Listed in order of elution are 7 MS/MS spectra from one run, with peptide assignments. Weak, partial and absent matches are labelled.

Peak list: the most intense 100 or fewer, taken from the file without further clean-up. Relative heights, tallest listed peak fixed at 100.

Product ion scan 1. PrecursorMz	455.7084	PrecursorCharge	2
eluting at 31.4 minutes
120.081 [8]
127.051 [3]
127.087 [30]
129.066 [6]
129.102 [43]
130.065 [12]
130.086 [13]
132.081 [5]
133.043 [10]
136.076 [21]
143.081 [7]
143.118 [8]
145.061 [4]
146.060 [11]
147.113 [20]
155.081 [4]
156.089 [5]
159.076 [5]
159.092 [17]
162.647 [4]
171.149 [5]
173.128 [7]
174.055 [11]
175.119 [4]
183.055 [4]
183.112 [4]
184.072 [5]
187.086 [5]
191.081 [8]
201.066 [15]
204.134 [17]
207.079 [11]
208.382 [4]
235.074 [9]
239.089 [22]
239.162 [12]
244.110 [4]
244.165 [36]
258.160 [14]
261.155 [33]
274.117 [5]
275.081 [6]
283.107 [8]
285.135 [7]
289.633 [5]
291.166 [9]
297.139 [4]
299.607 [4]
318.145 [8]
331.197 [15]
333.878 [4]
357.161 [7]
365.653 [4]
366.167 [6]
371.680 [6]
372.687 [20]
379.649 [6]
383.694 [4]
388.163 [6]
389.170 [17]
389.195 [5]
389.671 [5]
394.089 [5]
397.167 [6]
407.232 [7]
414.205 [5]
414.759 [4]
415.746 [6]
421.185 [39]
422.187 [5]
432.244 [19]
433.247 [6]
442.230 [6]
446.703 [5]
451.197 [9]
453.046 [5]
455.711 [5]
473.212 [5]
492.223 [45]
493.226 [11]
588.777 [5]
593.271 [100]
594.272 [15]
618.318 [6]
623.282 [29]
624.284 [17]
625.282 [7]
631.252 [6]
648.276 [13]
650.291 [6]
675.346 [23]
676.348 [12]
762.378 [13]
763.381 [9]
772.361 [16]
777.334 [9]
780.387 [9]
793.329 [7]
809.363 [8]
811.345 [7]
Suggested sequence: M(ox)SGWTSPK picked at isotope +1
Confidence: 90%
Alternative assignments: none in contention
Explained peaks: 129.102 = y1-H2O, 130.086 = y1-NH3, 147.113 = y1, 159.092 = W immonium, 207.079 = a2, 235.074 = b2, 244.165 = y2, 331.197 = y3, 372.687 = y7-H2O^2, 432.244 = y4, 433.247 = y4 iso1, 618.318 = y5, 675.346 = y6, 676.348 = y6 iso1, 762.378 = y7, 763.381 = y7 iso1

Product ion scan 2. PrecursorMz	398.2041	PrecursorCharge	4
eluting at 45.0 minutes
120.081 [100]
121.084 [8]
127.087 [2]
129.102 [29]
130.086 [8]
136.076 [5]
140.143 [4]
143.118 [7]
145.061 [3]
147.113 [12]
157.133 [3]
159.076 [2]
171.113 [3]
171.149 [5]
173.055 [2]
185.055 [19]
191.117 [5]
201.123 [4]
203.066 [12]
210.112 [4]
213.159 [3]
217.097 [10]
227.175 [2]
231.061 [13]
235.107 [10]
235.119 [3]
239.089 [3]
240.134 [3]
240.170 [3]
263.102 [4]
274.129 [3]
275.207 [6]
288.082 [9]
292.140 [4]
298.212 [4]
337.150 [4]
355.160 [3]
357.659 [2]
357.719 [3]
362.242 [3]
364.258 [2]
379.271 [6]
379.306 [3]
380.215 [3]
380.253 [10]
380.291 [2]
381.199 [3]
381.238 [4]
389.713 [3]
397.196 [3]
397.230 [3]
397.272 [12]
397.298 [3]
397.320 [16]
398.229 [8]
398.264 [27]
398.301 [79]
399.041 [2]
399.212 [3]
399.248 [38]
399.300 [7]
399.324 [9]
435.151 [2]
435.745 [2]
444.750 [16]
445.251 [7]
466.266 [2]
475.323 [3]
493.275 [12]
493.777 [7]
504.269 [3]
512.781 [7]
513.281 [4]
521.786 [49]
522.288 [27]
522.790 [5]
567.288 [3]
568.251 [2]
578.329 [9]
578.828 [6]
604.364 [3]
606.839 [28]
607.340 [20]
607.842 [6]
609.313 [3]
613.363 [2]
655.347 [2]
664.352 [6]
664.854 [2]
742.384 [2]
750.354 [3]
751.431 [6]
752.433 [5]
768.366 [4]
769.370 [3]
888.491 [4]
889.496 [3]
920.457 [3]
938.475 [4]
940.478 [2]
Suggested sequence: FDN(deam)GLGPHFESLKK
Confidence: 99%
Alternative assignments: none in contention
Explained peaks: 120.081 = F immonium, 121.084 = F immonium iso1, 129.102 = y1-H2O, 130.086 = y1-NH3, 143.118 = int. GL-CO, 145.061 = int. N(deam)G-CO, 147.113 = y1, 171.113 = int. GL, 173.055 = int. N(deam)G, 201.123 = int. SL, 203.066 = int. DN(deam)-CO, 231.061 = int. DN(deam), 235.107 = a2, 235.119 = int. PH, 263.102 = b2, 275.207 = y2, 288.082 = int. DN(deam)G, 292.140 = int. GPH, 435.151 = b4, 435.745 = y7-H2O^2, 444.750 = y7^2, 445.251 = y7^2 iso1, 475.323 = y4, 493.275 = y8^2, 493.777 = y8^2 iso1, 512.781 = y9-H2O^2, 513.281 = y9-H2O^2 iso1, 521.786 = y9^2, 522.288 = y9^2 iso1, 522.790 = y9^2 iso2, 578.329 = y10^2, 578.828 = y10^2 iso1, 604.364 = y5, 606.839 = y11^2, 607.340 = y11^2 iso1, 607.842 = y11^2 iso2, 655.347 = y12-H2O^2, 664.352 = y12^2, 664.854 = y12^2 iso1, 751.431 = y6, 752.433 = y6 iso1, 888.491 = y7, 889.496 = y7 iso1

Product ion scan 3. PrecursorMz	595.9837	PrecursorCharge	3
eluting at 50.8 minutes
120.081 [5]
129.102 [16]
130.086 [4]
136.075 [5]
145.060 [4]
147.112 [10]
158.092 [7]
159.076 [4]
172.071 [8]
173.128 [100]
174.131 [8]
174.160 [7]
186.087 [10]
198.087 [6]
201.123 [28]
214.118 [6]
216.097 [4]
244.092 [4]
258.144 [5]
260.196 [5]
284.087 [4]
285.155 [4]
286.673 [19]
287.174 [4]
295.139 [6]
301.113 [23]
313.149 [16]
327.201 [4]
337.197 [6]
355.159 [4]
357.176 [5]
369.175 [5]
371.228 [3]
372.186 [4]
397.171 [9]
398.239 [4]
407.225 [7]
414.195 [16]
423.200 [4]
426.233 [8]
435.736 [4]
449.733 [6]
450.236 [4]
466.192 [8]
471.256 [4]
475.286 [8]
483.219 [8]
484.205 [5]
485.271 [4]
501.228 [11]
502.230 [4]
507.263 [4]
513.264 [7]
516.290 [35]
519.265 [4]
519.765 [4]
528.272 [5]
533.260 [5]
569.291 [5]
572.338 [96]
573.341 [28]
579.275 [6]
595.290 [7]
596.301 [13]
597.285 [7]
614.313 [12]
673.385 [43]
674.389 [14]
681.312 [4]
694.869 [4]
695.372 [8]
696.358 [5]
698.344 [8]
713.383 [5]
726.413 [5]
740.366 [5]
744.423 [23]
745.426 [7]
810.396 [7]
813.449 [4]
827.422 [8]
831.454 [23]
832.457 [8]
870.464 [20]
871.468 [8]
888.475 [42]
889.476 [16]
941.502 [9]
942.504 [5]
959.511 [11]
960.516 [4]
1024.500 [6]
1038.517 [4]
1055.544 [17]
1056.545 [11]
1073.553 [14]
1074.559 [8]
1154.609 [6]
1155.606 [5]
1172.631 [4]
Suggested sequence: SIGNELVNAGSATPSQIK
Confidence: 99%
Alternative assignments: none in contention
Explained peaks: 129.102 = y1-H2O, 130.086 = y1-NH3, 145.060 = int. GS, 147.112 = y1, 158.092 = int. NA-CO, 159.076 = int. SA, 172.071 = int. GN, 173.128 = a2, 174.131 = a2 iso1, 186.087 = int. NA, 198.087 = int. SQ-H2O, 201.123 = b2, 214.118 = int. VN, 216.097 = int. SQ, 244.092 = int. NE, 258.144 = b3, 260.196 = y2, 285.155 = int. IGN, 286.673 = y5^2, 287.174 = y5^2 iso1, 295.139 = int. PSQ-H2O, 301.113 = int. GNE, 313.149 = int. PSQ, 327.201 = int. LVN, 337.197 = y6^2, 355.159 = b4-NH3, 357.176 = int. NEL, 371.228 = y3-NH3, 372.186 = b4, 398.239 = int. LVNA, 407.225 = y8-H2O^2, 414.195 = int. IGNE, 426.233 = int. PSQI, 435.736 = y9-H2O^2, 471.256 = y10-H2O^2, 475.286 = y4, 483.219 = b5-H2O, 484.205 = b5-NH3, 501.228 = b5, 502.230 = b5 iso1, 528.272 = y11-H2O^2, 572.338 = y5, 573.341 = y5 iso1, 614.313 = b6, 673.385 = y6, 674.389 = y6 iso1, 695.372 = b7-H2O, 696.358 = b7-NH3, 713.383 = b7, 726.413 = y7-H2O, 744.423 = y7, 745.426 = y7 iso1, 810.396 = b8-NH3, 813.449 = y8-H2O, 827.422 = b8, 831.454 = y8, 832.457 = y8 iso1, 870.464 = y9-H2O, 871.468 = y9-H2O iso1, 888.475 = y9, 889.476 = y9 iso1, 941.502 = y10-H2O, 942.504 = y10-H2O iso1, 959.511 = y10, 960.516 = y10 iso1, 1024.500 = b11-H2O, 1055.544 = y11-H2O, 1056.545 = y11-H2O iso1, 1073.553 = y11, 1074.559 = y11 iso1, 1154.609 = y12-H2O, 1155.606 = y12-H2O iso1, 1172.631 = y12

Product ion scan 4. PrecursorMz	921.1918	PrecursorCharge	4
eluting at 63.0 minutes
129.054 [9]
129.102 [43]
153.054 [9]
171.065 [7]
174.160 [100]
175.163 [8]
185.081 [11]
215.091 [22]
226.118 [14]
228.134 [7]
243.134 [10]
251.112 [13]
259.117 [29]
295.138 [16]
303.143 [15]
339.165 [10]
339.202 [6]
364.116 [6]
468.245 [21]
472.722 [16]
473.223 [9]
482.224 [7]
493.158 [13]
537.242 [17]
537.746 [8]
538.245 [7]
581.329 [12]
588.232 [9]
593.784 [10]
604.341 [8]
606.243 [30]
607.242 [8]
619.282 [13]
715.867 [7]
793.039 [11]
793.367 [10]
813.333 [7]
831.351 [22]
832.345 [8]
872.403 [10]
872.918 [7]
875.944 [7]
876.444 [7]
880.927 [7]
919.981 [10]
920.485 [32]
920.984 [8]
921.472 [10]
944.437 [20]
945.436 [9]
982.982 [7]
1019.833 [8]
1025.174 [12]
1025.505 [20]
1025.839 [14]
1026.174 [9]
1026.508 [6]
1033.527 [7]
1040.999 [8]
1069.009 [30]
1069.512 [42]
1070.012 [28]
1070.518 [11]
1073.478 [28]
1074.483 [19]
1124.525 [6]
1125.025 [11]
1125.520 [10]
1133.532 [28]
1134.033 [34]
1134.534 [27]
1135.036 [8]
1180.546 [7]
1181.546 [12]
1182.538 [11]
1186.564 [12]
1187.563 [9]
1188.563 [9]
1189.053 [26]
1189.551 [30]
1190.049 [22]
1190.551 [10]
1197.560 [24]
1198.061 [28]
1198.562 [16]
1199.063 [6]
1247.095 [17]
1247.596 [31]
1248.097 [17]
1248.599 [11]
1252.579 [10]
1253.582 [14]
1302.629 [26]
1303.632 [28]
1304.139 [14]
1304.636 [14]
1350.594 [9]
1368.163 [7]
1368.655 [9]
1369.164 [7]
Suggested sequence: M(ox)SEELPQIEIVQEGDNTTFAKPGDTVTIHYDGK picked at isotope +3
Confidence: 99%
Alternative assignments: none in contention
Explained peaks: 129.102 = y1-H2O, 339.202 = int. LPQ, 364.116 = b3, 468.245 = int. ELPQ, 482.224 = y4, 493.158 = b4, 581.329 = int. PQIEI, 588.232 = b5-H2O, 606.243 = b5, 607.242 = b5 iso1, 619.282 = y5, 715.867 = y13^2, 831.351 = b7, 944.437 = b8, 945.436 = b8 iso1, 982.982 = y18^2, 1025.174 = y28^3, 1025.505 = y28^3 iso1, 1025.839 = y28^3 iso2, 1026.174 = y28^3 iso3, 1033.527 = y9, 1069.009 = y20^2, 1069.512 = y20^2 iso1, 1070.012 = y20^2 iso2, 1070.518 = y20^2 iso3, 1073.478 = b9, 1074.483 = b9 iso1, 1124.525 = y21-H2O^2, 1125.025 = y21-NH3^2, 1125.520 = y21-NH3^2 iso1, 1133.532 = y21^2, 1134.033 = y21^2 iso1, 1134.534 = y21^2 iso2, 1135.036 = y21^2 iso3, 1180.546 = b21-NH3^2, 1186.564 = b10, 1187.563 = b10 iso1, 1188.563 = b10 iso2, 1189.053 = b21^2, 1189.551 = b21^2 iso1, 1190.049 = b21^2 iso2, 1190.551 = b21^2 iso3, 1197.560 = y22^2, 1198.061 = y22^2 iso1, 1198.562 = y22^2 iso2, 1199.063 = y22^2 iso3, 1247.095 = y23^2, 1247.596 = y23^2 iso1, 1248.097 = y23^2 iso2, 1248.599 = y23^2 iso3, 1302.629 = y12, 1303.632 = y24^2, 1304.139 = y24^2 iso1, 1304.636 = y24^2 iso2, 1368.163 = y25^2, 1368.655 = y25^2 iso1, 1369.164 = y25^2 iso2

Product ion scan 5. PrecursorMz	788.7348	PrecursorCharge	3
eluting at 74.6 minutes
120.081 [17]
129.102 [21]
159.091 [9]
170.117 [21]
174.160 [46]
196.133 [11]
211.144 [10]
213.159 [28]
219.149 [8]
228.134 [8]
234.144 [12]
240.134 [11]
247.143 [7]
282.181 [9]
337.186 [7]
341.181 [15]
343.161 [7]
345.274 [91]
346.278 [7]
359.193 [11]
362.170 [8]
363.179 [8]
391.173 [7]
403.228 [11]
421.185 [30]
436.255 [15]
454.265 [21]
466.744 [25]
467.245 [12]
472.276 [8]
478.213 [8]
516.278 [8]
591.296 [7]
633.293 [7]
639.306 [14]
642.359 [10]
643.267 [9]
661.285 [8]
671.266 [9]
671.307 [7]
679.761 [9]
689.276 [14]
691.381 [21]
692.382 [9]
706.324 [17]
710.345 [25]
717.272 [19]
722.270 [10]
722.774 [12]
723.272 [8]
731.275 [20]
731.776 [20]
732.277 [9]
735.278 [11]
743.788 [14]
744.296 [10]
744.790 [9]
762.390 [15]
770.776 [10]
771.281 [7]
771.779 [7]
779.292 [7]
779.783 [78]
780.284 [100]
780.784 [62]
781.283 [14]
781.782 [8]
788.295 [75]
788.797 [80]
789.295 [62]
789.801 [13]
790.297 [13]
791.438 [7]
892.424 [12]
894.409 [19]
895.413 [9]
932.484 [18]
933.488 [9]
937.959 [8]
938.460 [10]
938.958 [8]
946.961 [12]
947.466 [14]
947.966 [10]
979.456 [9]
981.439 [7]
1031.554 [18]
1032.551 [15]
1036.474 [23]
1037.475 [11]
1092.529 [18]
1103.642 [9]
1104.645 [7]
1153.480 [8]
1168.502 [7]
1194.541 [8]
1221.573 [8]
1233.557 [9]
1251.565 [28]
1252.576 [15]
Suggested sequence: GTVTLPLAFNVGGTGSSVDLEDSK
Confidence: 50%
Alternative assignments: GTVTLPIAFNVGGTGSSVDLEDSK - 50%
Explained peaks, assuming the first: 120.081 = F immonium, 129.102 = y1-H2O, 234.144 = y2, 240.134 = b3-H2O, 341.181 = b4-H2O, 359.193 = b4, 454.265 = b5-H2O, 472.276 = b5, 478.213 = y4, 591.296 = y5, 706.324 = y6, 892.424 = y8, 937.959 = y19-H2O^2, 938.460 = y19-H2O^2 iso1, 938.958 = y19-H2O^2 iso2, 946.961 = y19^2, 947.466 = y19^2 iso1, 947.966 = y19^2 iso2, 979.456 = y9, 1036.474 = y10, 1037.475 = y10 iso1, 1194.541 = y12, 1233.557 = y13-H2O, 1251.565 = y13, 1252.576 = y13 iso1

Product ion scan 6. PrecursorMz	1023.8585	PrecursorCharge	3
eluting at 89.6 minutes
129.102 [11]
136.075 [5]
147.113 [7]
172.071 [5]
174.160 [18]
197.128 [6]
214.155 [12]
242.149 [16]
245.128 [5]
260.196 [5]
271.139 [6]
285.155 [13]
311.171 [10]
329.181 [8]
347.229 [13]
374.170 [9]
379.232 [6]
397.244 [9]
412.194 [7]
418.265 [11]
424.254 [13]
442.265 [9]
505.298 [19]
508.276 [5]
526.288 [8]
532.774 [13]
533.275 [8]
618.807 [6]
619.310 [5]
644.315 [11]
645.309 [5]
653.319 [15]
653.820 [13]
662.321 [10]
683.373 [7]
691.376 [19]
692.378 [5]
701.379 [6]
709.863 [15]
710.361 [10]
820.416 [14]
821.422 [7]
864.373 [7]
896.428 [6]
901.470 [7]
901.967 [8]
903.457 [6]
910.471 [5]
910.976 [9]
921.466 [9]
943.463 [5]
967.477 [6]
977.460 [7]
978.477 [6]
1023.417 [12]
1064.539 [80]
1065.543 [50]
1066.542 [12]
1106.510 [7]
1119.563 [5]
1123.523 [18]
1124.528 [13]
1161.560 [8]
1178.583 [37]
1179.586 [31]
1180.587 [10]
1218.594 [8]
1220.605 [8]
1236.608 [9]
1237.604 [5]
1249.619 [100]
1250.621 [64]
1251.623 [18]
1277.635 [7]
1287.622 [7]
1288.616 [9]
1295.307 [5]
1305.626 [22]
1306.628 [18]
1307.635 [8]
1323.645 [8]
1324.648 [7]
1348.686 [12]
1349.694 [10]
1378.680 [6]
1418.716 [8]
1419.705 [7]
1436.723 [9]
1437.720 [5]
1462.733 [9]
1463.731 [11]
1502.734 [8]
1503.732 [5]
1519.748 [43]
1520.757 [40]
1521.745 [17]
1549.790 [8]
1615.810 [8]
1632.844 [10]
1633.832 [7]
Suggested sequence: QLSITGTGYSDISLLGNVANPFEWSASLK picked at isotope +1
Confidence: 99%
Alternative assignments: none in contention
Explained peaks: 129.102 = y1-H2O, 136.075 = Y immonium, 147.113 = y1, 172.071 = int. GN, 214.155 = a2, 242.149 = b2, 245.128 = int. PF, 260.196 = y2, 271.139 = int. GNV, 285.155 = int. LGN, 311.171 = b3-H2O, 329.181 = b3, 347.229 = y3, 374.170 = int. PFE, 418.265 = y4, 424.254 = b4-H2O, 442.265 = b4, 505.298 = y5, 526.288 = b5-NH3, 532.774 = y9^2, 533.275 = y9^2 iso1, 683.373 = b7-H2O, 691.376 = y6, 692.378 = y6 iso1, 701.379 = b7, 820.416 = y7, 821.422 = y7 iso1, 903.457 = b9-H2O, 921.466 = b9, 967.477 = y8, 1064.539 = y9, 1065.543 = y9 iso1, 1066.542 = y9 iso2, 1123.523 = b11, 1124.528 = b11 iso1, 1161.560 = y10-NH3, 1178.583 = y10, 1179.586 = y10 iso1, 1180.587 = y10 iso2, 1218.594 = b12-H2O, 1236.608 = b12, 1237.604 = b12 iso1, 1249.619 = y11, 1250.621 = y11 iso1, 1251.623 = y11 iso2, 1305.626 = b13-H2O, 1306.628 = b13-H2O iso1, 1307.635 = b13-H2O iso2, 1323.645 = b13, 1324.648 = b13 iso1, 1348.686 = y12, 1349.694 = y12 iso1, 1418.716 = b14-H2O, 1436.723 = b14, 1437.720 = b14 iso1, 1462.733 = y13, 1463.731 = y13 iso1, 1502.734 = y14-NH3, 1503.732 = y14-NH3 iso1, 1519.748 = y14, 1520.757 = y14 iso1, 1615.810 = y15-NH3, 1632.844 = y15

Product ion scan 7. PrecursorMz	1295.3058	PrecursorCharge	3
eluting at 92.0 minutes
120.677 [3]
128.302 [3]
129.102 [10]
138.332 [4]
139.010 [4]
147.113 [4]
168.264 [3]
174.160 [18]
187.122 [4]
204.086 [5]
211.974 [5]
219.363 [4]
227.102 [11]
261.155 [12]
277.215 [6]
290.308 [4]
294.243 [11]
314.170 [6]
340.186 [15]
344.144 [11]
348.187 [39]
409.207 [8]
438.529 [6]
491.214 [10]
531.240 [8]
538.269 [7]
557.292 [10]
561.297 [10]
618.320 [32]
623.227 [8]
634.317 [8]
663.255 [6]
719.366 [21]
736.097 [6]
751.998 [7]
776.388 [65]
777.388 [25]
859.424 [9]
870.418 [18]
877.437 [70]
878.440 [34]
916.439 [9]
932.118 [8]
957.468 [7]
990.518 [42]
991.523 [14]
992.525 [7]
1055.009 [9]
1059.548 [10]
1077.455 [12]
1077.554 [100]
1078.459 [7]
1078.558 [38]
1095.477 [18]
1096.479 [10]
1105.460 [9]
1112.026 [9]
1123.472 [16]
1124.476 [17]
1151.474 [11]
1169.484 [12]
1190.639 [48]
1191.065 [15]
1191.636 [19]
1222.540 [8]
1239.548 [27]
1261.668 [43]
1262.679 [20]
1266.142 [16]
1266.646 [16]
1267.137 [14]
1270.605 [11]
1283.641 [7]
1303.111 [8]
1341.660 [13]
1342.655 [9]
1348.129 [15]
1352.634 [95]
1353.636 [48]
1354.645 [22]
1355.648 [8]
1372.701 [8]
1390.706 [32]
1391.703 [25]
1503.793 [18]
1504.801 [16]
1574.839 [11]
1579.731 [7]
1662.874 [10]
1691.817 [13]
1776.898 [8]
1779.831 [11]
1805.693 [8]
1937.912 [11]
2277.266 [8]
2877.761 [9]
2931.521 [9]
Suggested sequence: unassigned

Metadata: The sample was taken from Candida albicans. Proteomic identification of proteins carried by extracellular vesicles isolated from 48-h biofilms of Candida albicans, used to study the vesicles' roles in caspofungin tolerance, biofilm detachment and proteolytic activity. The deposited run covers vesicles from strain SC5314. Experimental condition: strain: SC5314; material: biofilm-derived extracellular vesicles; medium: RPMI 1640 with HEPES; time: 48 h biofilm growth. Protein digestion was performed with trypsin. Measured on Q Exactive HF.